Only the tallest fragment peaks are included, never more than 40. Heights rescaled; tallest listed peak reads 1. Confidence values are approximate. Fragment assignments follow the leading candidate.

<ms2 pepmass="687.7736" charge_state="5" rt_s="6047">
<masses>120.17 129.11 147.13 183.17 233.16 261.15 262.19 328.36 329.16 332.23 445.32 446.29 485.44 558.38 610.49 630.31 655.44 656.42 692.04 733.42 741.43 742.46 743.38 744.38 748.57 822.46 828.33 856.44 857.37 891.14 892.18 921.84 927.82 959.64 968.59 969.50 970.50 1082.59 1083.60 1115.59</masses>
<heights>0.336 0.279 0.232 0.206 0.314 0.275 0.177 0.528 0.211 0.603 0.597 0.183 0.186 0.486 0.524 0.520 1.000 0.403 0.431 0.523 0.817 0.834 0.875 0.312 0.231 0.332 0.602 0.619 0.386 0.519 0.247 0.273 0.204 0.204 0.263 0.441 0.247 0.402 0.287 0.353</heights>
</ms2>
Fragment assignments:
655.44  y6
743.38  b6
742.46  y7
856.44  b7 or y8
332.23  y3
828.33  y16++ or b22+++
445.32  y4
328.36  y6++
610.49  b10++
630.31  b5
891.14  b15++
558.38  y5
969.50  b8
692.04  b11++
656.42  y6 13C
1082.59  b9
744.38  b6 13C
1083.60  b9 13C
129.11  a1 or y1-H2O
147.13  y1
748.57  b12++
959.64  b16++
927.82  b25+++
485.44  b8++
446.29  y4 13C
Plausible peptides: {"RGDWDILILHYLGLDHIGHISGPNSPLIGQK": "secure"}
Modified residues: none; Theoretical neutral mass: 3433.8259 Da; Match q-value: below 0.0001; Organism: Homo sapiens; Order not shown by the fragments: R1-D5, G13-D15, I17-N24, G29-Q30

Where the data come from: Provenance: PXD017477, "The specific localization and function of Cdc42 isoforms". The material is from Homo sapiens. Sample conditions: strain: HEK; material: cell lysate; extract: GFP-Trap immunoprecipitation, on-bead trypsin/LysC digest; time: 2 days after transfection. Protein digestion was performed with trypsin. MS instrument: Orbitrap Fusion | fragmentation: HCD. Low-resolution MS/MS; allow 0.5 m/z on fragment masses.